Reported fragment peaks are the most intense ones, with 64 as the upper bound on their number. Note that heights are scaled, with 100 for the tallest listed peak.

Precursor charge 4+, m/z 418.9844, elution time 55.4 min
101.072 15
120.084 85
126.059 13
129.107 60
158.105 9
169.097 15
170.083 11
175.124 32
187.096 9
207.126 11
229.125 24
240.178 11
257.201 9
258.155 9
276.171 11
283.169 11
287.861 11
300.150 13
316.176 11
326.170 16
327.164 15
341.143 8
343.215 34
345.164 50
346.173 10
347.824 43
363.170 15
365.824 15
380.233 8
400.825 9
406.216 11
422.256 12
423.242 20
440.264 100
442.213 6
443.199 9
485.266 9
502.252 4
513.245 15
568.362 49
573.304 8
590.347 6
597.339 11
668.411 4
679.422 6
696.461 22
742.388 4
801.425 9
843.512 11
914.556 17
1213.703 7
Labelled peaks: y3+ 343.215 | y4+ 440.264 | y5+ 568.362 | y6+ 696.461 | y7+ 843.512 | y7++ 422.256 | y8+ 914.556 | y11+ 1213.703 | b3+ 363.170 | y2-NH3+ 229.125 | y4-NH3+ 423.242 | y5-NH3++ 276.171 | y6-NH3+ 679.422 | b3-H2O+ 345.164 | b4-H2O+ 442.213 | b4-NH3+ 443.199 | b5-H2O+ 513.245 | a1+ 101.072 | int. PA 169.097 | int. KK 257.201 | imm(F) 120.084
Leading candidate: QSFPALDAFKKPPAR 0.99
Modified residues: none
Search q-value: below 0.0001
Protein match: ATP-dependent dethiobiotin synthetase BioD (bioD, P46397)
Residues: 210-224
Organism: Corynebacterium glutamicum
Precursor neutral mass: 1671.908 Da
Order taken from the database: Q1-F3, A5-D7, P13-R15

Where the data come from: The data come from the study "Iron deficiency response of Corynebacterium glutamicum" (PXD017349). Origin (species): Corynebacterium glutamicum ATCC 13032. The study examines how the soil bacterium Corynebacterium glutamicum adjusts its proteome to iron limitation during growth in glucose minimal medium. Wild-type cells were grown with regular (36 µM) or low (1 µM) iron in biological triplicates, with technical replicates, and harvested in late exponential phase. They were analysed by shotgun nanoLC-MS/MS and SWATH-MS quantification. Sample conditions: strain: ATCC 13032; genotype: wild type; material: cells; medium: glucose minimal medium; time: late exponential phase; treatment: regular iron; dose: 36 µM iron. The proteins underwent trypsin digestion. The experiment used TripleTOF 6600 as its mass spectrometer.